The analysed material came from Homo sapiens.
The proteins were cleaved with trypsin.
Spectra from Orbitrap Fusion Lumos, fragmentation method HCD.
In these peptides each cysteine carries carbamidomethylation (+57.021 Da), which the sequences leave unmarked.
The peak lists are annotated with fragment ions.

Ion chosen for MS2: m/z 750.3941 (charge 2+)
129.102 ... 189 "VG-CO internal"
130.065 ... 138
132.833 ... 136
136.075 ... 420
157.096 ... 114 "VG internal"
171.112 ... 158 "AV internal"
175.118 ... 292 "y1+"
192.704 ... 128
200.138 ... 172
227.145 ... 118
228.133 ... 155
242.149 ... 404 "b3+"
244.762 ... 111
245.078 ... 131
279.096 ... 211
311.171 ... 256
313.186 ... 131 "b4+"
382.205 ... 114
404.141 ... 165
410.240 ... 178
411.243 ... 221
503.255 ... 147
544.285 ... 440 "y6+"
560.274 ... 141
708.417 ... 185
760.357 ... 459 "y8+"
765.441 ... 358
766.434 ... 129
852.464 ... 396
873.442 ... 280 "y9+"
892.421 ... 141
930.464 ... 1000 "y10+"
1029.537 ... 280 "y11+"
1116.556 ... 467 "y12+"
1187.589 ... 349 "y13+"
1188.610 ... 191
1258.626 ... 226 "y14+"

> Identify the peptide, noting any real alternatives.
  AAVAASVGLSEGPAGSR (confidence 0.99)